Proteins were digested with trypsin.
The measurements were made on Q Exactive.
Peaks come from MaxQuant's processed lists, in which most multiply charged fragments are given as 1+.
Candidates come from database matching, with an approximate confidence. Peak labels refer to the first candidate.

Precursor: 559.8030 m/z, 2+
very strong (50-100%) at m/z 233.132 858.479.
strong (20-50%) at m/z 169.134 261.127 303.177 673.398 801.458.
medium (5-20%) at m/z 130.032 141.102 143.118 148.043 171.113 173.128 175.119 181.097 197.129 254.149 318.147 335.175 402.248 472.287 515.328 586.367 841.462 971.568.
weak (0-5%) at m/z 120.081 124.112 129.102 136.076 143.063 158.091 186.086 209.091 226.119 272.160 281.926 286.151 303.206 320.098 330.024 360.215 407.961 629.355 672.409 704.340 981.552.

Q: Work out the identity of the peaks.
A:
y1+ +R 175.119
y3+ +GA 303.177
y4+ +V 402.248
y5+ +L 515.328
y6+ +A 586.367
y7+ +S 673.398
y8+ +Q 801.458
y9+ +G 858.479
y10+ +L 971.568
b2+ +M[Oxidation]L 261.127
b3+ +G 318.147
y1-NH3+ 158.091
y3-NH3+ 286.151
y9-NH3+ 841.462
b2-CH4SO+ 197.129
b3-CH4SO+ 254.149
a2+ 233.132
internal LG-CO 143.118
internal LG 171.113
internal GQ 186.086
internal SAL 272.160

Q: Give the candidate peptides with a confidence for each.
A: M[Oxidation]LGQSALVGAR
Estimated confidence: very strong

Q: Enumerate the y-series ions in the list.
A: y1, y3, y4, y5, y6, y7, y8, y9 and y10.

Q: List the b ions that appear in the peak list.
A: b2 and b3.

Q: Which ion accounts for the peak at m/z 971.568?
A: m/z: 971.568 | Ion: y10+ | Description: the last 10 residues (LGQSALVGAR), charge 1+

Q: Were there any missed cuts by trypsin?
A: Zero missed sites.